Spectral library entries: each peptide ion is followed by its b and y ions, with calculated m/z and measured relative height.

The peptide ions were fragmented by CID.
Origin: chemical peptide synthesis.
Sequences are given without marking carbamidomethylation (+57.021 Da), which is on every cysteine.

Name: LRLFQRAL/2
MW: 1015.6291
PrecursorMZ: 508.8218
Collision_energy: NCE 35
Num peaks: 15
203.139 2 y(2)+
270.192 6 b(2)+
329.705 1 b(5)++
359.240 2 y(3)+
383.277 1 b(3)+
407.756 24 b(6)++
443.275 20 b(7)++
452.280 100 y(7)++
487.299 5 y(4)+
530.345 3 b(4)+
634.367 9 y(5)+
658.404 5 b(5)+
747.451 20 y(6)+
814.505 1 b(6)+
885.542 3 b(7)+

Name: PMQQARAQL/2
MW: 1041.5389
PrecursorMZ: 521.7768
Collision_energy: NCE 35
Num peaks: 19
229.101 23 b(2)+
260.160 4 y(2)+
331.198 3 y(3)+
356.682 3 b(6)++
357.159 23 b(3)+
392.200 4 b(7)++
407.730 11 y(7)++
456.229 100 b(8)++
473.250 7 y(8)++
485.218 11 b(4)+
487.299 16 y(4)+
556.255 7 b(5)+
558.336 29 y(5)+
686.394 34 y(6)+
712.356 13 b(6)+
783.393 9 b(7)+
814.453 72 y(7)+
911.452 3 b(8)+
945.493 9 y(8)+

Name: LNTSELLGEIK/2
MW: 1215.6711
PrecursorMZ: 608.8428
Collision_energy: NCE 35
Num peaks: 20
228.134 32 b(2)+
260.197 21 y(2)+
329.182 14 b(3)+
389.239 8 y(3)+
416.214 6 b(4)+
446.261 73 y(4)+
495.279 15 y(9)++
545.257 12 b(5)+
552.301 4 y(10)++
559.345 33 y(5)+
658.341 10 b(6)+
672.429 34 y(6)+
771.425 19 b(7)+
801.472 33 y(7)+
828.446 5 b(8)+
888.504 47 y(8)+
957.489 15 b(9)+
989.551 100 y(9)+
1070.573 13 b(10)+
1103.594 8 y(10)+

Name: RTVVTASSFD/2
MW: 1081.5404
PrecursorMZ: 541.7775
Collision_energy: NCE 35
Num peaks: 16
281.113 56 y(2)+
357.224 7 b(3)+
358.208 4 b(7)++
368.145 26 y(3)+
401.725 7 b(8)++
455.177 41 y(4)+
456.293 63 b(4)+
475.259 52 b(9)++
526.214 15 y(5)+
557.341 26 b(5)+
627.262 44 y(6)+
628.378 70 b(6)+
715.410 56 b(7)+
726.330 7 y(7)+
802.442 100 b(8)+
949.510 11 b(9)+

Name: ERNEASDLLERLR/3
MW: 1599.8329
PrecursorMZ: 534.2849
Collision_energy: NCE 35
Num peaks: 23
175.119 4 y(1)+
222.656 10 y(3)++
286.151 2 b(2)+
287.177 1 y(4)++
288.203 3 y(2)+
343.719 3 y(5)++
400.194 100 b(3)+
444.304 2 y(3)+
458.212 4 b(8)++
501.291 7 y(8)++
514.754 4 b(9)++
573.347 3 y(4)+
600.274 2 b(5)+
601.330 3 y(10)++
657.326 11 b(11)++
658.352 12 y(11)++
686.431 5 y(5)+
687.306 3 b(6)+
713.868 5 b(12)++
799.515 4 y(6)+
802.333 40 b(7)+
915.417 4 b(8)+
1157.543 2 b(10)+

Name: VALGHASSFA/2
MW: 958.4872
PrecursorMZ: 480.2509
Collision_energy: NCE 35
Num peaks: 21
171.113 18 b(2)+
237.123 17 y(2)+
239.642 8 b(5)++
275.161 3 b(6)++
284.197 3 b(3)+
324.155 6 y(3)+
338.656 1 y(7)++
341.218 5 b(4)+
362.193 3 b(8)++
395.198 25 y(8)++
411.187 10 y(4)+
430.717 4 y(9)++
435.727 100 b(9)++
549.314 4 b(6)+
619.283 1 y(6)+
636.346 18 b(7)+
676.305 29 y(7)+
723.378 25 b(8)+
789.389 62 y(8)+
860.426 10 y(9)+
870.447 14 b(9)+

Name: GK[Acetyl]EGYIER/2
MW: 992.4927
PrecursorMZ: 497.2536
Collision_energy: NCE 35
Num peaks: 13
175.119 4 y(1)+
228.134 45 b(2)+
304.162 19 y(2)+
357.177 37 b(3)+
414.198 3 b(4)+
417.246 20 y(3)+
468.743 6 y(7)++
577.262 11 b(5)+
580.309 9 y(4)+
637.330 66 y(5)+
690.346 12 b(6)+
766.373 100 y(6)+
819.388 5 b(7)+

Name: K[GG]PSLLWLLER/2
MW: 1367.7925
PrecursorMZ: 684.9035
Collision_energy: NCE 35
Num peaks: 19
304.162 10 y(2)+
340.198 45 b(2)+
417.246 23 y(3)+
427.230 7 b(3)+
476.784 1 b(7)++
530.330 43 y(4)+
540.314 31 b(4)+
563.835 8 y(9)++
597.848 2 b(9)++
653.398 44 b(5)+
716.409 84 y(5)+
829.493 71 y(6)+
839.477 21 b(6)+
942.577 28 y(7)+
952.561 16 b(7)+
1029.609 100 y(8)+
1065.646 10 b(8)+
1126.662 61 y(9)+
1194.688 9 b(9)+

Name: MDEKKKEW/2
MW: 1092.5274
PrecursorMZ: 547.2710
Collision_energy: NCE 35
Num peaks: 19
205.097 19 y(1)+
247.075 19 b(2)+
316.657 19 b(5)++
334.140 7 y(2)+
359.716 12 y(5)++
376.117 19 b(3)+
380.705 9 b(6)++
424.237 100 y(6)++
445.226 43 b(7)++
462.235 24 y(3)+
481.751 64 y(7)++
504.212 9 b(4)+
590.330 28 y(4)+
632.307 17 b(5)+
718.425 31 y(5)+
760.402 16 b(6)+
847.467 21 y(6)+
889.445 17 b(7)+
962.494 16 y(7)+

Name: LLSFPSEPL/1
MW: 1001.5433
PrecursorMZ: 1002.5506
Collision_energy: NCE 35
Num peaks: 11
314.207 8 b(3)+
358.197 1 y(3)+
461.276 5 b(4)+
542.282 79 y(5)+
558.329 1 b(5)+
645.361 5 b(6)+
689.350 28 y(6)+
774.403 100 b(7)+
776.383 10 y(7)+
871.456 50 b(8)+
889.467 5 y(8)+

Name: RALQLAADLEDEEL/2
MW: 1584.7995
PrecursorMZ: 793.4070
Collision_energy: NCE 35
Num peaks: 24
261.145 3 y(2)+
341.230 2 b(3)+
469.288 6 b(4)+
476.782 2 b(9)++
505.214 7 y(4)+
541.304 2 b(10)++
582.372 12 b(5)+
598.817 4 b(11)++
634.257 9 y(5)+
653.409 16 b(6)+
663.338 20 b(12)++
724.446 30 b(7)+
727.860 100 b(13)++
747.341 10 y(6)+
839.473 13 b(8)+
862.368 10 y(7)+
933.405 8 y(8)+
952.557 18 b(9)+
1004.442 8 y(9)+
1081.600 23 b(10)+
1117.526 5 y(10)+
1196.627 8 b(11)+
1245.584 2 y(11)+
1325.670 14 b(12)+